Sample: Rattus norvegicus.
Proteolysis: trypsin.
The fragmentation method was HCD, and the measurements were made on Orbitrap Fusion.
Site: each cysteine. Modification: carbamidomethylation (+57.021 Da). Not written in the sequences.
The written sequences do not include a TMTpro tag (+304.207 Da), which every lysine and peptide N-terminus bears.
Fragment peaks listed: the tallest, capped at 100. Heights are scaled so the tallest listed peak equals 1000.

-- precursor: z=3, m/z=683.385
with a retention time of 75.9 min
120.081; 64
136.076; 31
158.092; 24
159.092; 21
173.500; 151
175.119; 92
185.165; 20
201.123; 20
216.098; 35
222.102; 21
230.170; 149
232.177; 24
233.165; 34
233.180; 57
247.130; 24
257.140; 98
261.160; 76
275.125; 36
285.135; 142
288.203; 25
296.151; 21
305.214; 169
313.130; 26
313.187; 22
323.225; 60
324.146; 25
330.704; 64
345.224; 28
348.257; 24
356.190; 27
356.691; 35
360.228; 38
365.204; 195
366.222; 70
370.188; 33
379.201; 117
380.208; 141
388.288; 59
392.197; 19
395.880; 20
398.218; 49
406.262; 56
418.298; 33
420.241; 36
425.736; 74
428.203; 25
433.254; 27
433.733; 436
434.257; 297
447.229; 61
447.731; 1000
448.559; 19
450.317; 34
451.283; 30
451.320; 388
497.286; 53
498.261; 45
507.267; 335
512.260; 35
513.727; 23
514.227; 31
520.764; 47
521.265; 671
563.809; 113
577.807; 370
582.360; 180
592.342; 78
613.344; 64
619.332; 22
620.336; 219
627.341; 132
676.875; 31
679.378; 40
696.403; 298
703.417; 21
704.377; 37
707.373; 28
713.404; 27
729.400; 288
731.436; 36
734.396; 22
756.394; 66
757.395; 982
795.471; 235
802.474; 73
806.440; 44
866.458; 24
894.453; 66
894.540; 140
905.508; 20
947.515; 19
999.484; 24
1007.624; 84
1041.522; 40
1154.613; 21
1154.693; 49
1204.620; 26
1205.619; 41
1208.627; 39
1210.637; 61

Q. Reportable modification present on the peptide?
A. No, nothing to report.

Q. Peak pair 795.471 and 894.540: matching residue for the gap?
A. Gap: 99.069 | Match: valine (V) | Residue mass: 99.068

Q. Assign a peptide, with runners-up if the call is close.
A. EWHHFLVVNMK, 0.99

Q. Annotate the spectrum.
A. 451.320 y1 | 582.360 y2 | 696.403 y3 | 795.471 y4 | 894.540 y5 | 1007.624 y6 | 1154.693 y7 | 434.257 b1 | 620.336 b2 | 757.395 b3 | 379.201 b3^2 | 894.453 b4 | 447.731 b4^2 | 1041.522 b5 | 521.265 b5^2 | 1154.613 b6 | 577.807 b6^2 | 627.341 b7^2 | 676.875 b8^2 | 679.378 y3-17 | 512.260 b5-18^2 | 406.262 a1 | 592.342 a2 | 729.400 a3 | 866.458 a4 | 233.165 internal-FL-28 | 247.130 internal-HH-28 | 257.140 internal-HF-28 | 261.160 internal-FL | 275.125 internal-HH | 285.135 internal-HF | 296.151 internal-WH-28 | 313.187 internal-VVN | 324.146 internal-WH | 360.228 internal-FLV | 398.218 internal-HFL | 497.286 internal-HFLV | 120.081 imm(F) | 159.092 imm(W) | 305.214 intact tag

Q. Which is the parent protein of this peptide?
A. Phosphatidylethanolamine-binding protein 1 (Pebp1, P31044), residues 83 to 93 (shared; other genes: 1).

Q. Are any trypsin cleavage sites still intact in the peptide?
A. Missed cleavages: none.

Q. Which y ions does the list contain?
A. y1, y2, y3, y4, y5, y6 and y7.

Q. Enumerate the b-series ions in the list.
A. b1, b2, b3, b4, b5, b6, b7 and b8.